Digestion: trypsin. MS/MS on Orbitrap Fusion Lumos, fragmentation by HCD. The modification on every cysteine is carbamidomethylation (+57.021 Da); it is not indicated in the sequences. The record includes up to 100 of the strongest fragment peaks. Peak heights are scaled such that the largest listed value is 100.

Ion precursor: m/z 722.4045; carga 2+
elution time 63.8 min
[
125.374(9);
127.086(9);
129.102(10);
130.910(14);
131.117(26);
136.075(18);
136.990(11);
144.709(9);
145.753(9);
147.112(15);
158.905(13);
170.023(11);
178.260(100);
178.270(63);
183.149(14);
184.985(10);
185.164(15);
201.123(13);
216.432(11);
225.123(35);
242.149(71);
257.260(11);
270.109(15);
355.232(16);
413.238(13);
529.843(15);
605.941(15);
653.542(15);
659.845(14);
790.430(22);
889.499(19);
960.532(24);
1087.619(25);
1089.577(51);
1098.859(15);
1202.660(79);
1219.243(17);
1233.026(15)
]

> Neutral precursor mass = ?
1442.794 Da, which is the difference m/z − 1.00728 multiplied by 2.

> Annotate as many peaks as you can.
y11 = 1202.660, b2 = 242.149, y10 = 1089.577, b2-NH3 = 225.123, y9 = 960.532, y7 = 790.430, y8 = 889.499, b3 = 355.232, y1 = 147.112, internal-LEAV = 413.238, y1-H2O = 129.102

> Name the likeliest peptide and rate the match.
LQLEAVNITDLSK 0.99